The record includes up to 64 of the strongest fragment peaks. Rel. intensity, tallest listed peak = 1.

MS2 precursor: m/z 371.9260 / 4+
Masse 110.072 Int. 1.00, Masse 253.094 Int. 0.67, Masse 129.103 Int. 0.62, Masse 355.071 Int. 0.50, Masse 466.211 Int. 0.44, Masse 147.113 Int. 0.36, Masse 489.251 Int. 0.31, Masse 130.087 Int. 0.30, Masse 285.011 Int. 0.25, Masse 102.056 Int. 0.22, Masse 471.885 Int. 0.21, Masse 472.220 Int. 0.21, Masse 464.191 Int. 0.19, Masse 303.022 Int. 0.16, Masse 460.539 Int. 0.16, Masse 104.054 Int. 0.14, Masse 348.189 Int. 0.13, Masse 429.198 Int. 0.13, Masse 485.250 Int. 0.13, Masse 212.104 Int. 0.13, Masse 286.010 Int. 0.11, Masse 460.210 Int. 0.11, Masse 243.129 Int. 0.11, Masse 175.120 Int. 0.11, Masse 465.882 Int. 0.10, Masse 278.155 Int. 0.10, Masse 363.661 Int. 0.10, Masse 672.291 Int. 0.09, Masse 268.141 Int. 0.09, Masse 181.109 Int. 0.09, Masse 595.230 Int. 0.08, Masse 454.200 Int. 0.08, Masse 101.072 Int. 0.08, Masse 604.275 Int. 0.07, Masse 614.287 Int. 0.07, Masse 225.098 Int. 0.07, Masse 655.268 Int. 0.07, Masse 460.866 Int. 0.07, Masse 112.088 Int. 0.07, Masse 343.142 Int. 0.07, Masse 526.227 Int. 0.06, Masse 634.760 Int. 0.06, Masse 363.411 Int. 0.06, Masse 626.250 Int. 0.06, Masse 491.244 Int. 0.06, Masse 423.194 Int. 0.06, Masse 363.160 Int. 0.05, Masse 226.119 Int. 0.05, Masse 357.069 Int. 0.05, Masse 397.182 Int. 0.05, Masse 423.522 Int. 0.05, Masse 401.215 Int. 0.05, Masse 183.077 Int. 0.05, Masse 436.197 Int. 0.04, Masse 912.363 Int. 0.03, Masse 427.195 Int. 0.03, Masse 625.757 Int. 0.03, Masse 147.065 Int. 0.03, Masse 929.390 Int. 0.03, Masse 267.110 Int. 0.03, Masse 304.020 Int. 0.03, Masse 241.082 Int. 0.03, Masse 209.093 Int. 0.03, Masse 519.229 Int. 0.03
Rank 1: AQREEEQEHSNK, 99%
Modified residues: none
Chemical formula: C58H93N21O25
Monoisotopic mass: 1483.6651 Da
Mass error: +6.6 ppm
Explained intensity: 43%
Cleavages seen: 7 of 11
Source protein: Nucleolar GTP-binding protein 2 (GNL2, Q13823)
Protein positions: 661-672
Protein's organism: Homo sapiens
Precursor neutral mass: 1483.675 Da
Peak annotations: immonium Q at 101.072, immonium E at 102.056, immonium H at 110.072, immonium R-NH3 at 112.088, y1-H2O at 129.103, y1-NH3 at 130.087, y1 at 147.113, b2-NH3 at 183.077, b4^2+ at 243.129, y3 at 348.189, b6-H2O^2+ at 363.160, b6-NH3^2+ at 363.661, b7-H2O^2+ at 427.195, y10^3+ at 429.198, b7^2+ at 436.197, y11^3+ at 471.885, y11^3+ 13C at 472.220, b4 at 485.250, b5 at 614.287

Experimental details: The sample material stems from Homo sapiens. Recorded for this sample: material: cell line; strain: TYKNU. Proteolytic enzyme: trypsin. MS2 fragmentation method: HCD.